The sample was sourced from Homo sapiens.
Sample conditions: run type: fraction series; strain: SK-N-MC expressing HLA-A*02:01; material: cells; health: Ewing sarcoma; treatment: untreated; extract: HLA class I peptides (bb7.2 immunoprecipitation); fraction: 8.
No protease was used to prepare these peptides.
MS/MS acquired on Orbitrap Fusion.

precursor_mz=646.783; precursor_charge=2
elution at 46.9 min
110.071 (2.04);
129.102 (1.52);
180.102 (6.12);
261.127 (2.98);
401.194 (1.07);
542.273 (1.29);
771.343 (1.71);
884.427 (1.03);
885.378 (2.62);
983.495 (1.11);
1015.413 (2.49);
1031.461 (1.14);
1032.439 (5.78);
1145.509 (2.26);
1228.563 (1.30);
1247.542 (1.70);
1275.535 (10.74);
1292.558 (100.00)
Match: IM[Oxidation]FSGHLNDNE
Reliability: 90%
Next best: none
Calculated mass: 1291.5503 Da; Share of listed intensity explained: 81%; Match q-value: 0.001; Protein match: Importin-9 (IPO9, Q96P70); Location: 1022-1032; Species: Homo sapiens; Precursor neutral mass: 1291.551 Da; Residues whose order the peaks leave open: I1-M2, S4-D9
Ion assignments:
m/z 885.378: y8+
m/z 1032.439: y9+
m/z 261.127: b2+
m/z 1031.461: b9+
m/z 1145.509: b10+
m/z 1015.413: y9-NH3+
m/z 1292.558: p+
m/z 110.071: imm H